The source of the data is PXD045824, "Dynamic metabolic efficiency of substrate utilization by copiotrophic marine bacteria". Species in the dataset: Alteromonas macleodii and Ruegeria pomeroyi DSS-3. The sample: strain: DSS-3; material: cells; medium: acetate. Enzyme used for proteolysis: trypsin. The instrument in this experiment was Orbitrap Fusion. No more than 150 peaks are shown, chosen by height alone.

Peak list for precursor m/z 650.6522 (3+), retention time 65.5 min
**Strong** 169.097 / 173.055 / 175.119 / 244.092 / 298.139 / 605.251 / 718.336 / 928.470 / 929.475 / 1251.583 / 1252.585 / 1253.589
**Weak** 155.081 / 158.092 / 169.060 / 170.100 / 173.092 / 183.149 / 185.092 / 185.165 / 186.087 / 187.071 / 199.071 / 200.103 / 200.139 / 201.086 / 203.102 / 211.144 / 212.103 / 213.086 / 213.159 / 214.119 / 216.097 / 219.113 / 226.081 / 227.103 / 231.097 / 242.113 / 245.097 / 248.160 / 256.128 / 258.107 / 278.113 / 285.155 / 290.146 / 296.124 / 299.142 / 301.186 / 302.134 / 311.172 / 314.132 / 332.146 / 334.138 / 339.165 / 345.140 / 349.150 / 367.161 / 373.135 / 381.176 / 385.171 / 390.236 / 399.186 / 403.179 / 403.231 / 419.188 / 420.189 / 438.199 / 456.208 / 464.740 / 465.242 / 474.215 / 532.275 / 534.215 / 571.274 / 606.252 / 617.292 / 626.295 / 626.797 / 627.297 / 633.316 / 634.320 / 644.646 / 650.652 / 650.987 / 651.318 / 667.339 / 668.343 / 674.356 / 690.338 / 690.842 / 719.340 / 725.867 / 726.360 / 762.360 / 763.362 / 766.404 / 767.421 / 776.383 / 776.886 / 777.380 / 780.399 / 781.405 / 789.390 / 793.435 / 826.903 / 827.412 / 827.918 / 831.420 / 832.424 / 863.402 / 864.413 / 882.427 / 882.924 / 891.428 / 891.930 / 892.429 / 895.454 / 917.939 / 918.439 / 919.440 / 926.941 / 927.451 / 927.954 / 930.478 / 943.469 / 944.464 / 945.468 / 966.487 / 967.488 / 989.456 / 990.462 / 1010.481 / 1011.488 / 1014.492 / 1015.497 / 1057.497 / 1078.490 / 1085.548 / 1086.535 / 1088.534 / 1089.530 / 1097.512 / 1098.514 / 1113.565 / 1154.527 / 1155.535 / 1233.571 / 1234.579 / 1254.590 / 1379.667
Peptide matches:
1) PAETTAKPGSFTETELDR, secure
Modified residues: none
Chemical formula: C83H132N22O32
Intensity explained: 45%
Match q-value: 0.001
Precursor neutral mass: 1948.935 Da
Stretches of unproven order: none
Peak identities: [(1251.583, "y11"), (1252.585, "y11 13C"), (169.097, "b2"), (175.119, "y1"), (1253.589, "y11 13C2"), (298.139, "b3"), (633.316, "y5"), (863.402, "y7"), (926.941, "y17²⁺"), (762.360, "y6"), (1154.527, "y10"), (891.428, "y16²⁺"), (626.295, "y11²⁺"), (891.930, "y16²⁺ 13C"), (290.146, "y2"), (626.797, "y11²⁺ 13C"), (314.132, "internal ETT-H2O"), (1155.535, "y10 13C"), (1254.590, "y11 13C3"), (690.338, "y12²⁺"), (403.231, "y3"), (826.903, "y15²⁺"), (634.320, "y5 13C"), (827.412, "y15²⁺ 13C"), (690.842, "y12²⁺ 13C"), (1010.481, "y8"), (242.113, "internal PGS"), (892.429, "y16²⁺ 13C2"), (776.383, "y14²⁺"), (918.439, "y17-NH3²⁺"), (1097.512, "y9"), (1234.579, "y11-H2O 13C"), (882.427, "y16-H2O²⁺"), (399.186, "b4"), (532.275, "y4"), (1233.571, "y11-H2O"), (627.297, "y11²⁺ 13C2"), (882.924, "y16-H2O²⁺ 13C"), (1011.488, "y8 13C"), (302.134, "internal AET"), (158.092, "y1-NH3"), (170.100, "b2 13C"), (617.292, "y11-H2O²⁺"), (650.652, "precursor³⁺"), (827.918, "y15²⁺ 13C2"), (403.179, "internal AETT"), (1379.667, "y12"), (644.646, "precursor-H2O³⁺"), (650.987, "precursor³⁺ 13C"), (301.186, "internal TAK"), (917.939, "y17-H2O²⁺"), (1098.514, "y9 13C"), (381.176, "b4-H2O"), (299.142, "b3 13C"), (763.362, "y6 13C"), (571.274, "b6"), (776.886, "y14²⁺ 13C"), (332.146, "internal ETT"), (725.867, "y13²⁺")]